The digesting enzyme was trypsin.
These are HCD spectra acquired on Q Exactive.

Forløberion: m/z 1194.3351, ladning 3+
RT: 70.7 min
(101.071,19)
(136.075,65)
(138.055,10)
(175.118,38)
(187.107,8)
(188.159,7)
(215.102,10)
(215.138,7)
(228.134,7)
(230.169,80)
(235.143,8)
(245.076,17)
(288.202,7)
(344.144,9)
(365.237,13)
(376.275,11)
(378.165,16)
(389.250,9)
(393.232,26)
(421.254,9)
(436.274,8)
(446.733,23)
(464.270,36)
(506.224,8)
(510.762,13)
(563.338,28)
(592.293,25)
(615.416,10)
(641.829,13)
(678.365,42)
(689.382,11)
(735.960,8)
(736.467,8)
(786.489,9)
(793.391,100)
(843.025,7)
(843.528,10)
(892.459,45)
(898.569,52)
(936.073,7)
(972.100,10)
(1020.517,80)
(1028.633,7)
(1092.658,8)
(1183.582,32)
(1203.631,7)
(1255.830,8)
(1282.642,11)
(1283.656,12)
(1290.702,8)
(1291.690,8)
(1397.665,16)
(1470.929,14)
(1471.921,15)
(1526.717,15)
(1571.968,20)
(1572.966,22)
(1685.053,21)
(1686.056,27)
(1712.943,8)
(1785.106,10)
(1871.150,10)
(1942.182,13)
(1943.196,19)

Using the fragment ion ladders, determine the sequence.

Converting the precursor at m/z 1194.3351 (3+) to neutral mass gives 3579.983 Da.

For the y series, read from the C-terminus and start from water plus a proton (19.018):
y1 175.118: +156.100 = R
y2 288.202: +113.084 = L/I
y3 389.250: +101.048 = T
y5 615.416: +226.166 = maybe L/I + L/I
y? 898.569: +283.153 = a gap, left open
y? 1255.830: +357.261 = K(+229.16)
y? 1470.929: +215.099 = perhaps N + T, or Q + S (order unknown)
y? 1571.968: +101.039 = T
y? 1685.053: +113.085 = L/I
y? 1871.150: +186.097 = perhaps W, or S + V (order unknown)
y? 1942.182: +71.032 = A
MH+ minus the last y ion: 1638.81 = a gap, left open

With a proton (1.007) as the starting point, the b ladder from the N-terminus reads:
b1 393.232: +392.225 = Y with the terminal +229.16
b2 464.270: +71.038 = A
b3 563.338: +99.068 = V
b4 678.365: +115.027 = D
b5 793.391: +115.026 = D
b6 892.459: +99.068 = V
b7 1020.517: +128.058 = Q
b8 1183.582: +163.065 = Y
b9 1282.642: +99.060 = V
b10 1397.665: +115.023 = D
b11 1526.717: +129.052 = E

Given the precursor mass, the b ion at 1526.717 and the y ion at 1942.182 break bonds that are 113.10 apart: L/I

Reading, N- to C-terminus: [TMT6plex]-YAVDDVQYVDELA<gap 186.097>LT<gap 215.099>K[TMT6plex]<gap 283.153><gap 226.166>TLR (unresolved stretches are given as masses). L stands for leucine or isoleucine, which have the same mass.

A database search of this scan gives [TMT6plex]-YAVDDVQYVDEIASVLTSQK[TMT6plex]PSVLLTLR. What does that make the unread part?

186.097: SV, 186.100 by calculation
215.099: SQ, 215.091 by calculation
283.153: PSV, 283.153 by calculation
226.166: LL, 226.168 by calculation
Its calculated mass is 3579.981 Da, and the precursor gives 3579.983.

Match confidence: firm, 99%
Assigned peaks: 101.071 Imm-Q, 136.075 Imm-Y, 175.118 y1, 187.107 int SV, 215.102 int VD, 215.138 int LT, 228.134 int VQ, 230.169 intact tag, 245.076 int DE, 288.202 y2, 344.144 int VDE, 365.237 a1, 378.165 int YVD, 389.250 y3, 393.232 b1, 436.274 a2, 464.270 b2, 506.224 int DVQY, 563.338 b3, 615.416 y5, 678.365 b4, 735.960 y11^2, 736.467 y11^2+i, 786.489 y12^2, 793.391 b5, 843.025 y13^2, 843.528 y13^2+i, 892.459 b6, 898.569 y8, 936.073 y15^2, 1020.517 b7, 1092.658 y18^2, 1183.582 b8, 1255.830 y9, 1282.642 b9, 1283.656 b9+i, 1397.665 b10, 1470.929 y11, 1471.921 y11+i, 1526.717 b11, 1571.968 y12, 1572.966 y12+i, 1685.053 y13, 1686.056 y13+i, 1871.150 y15, 1942.182 y16, 1943.196 y16+i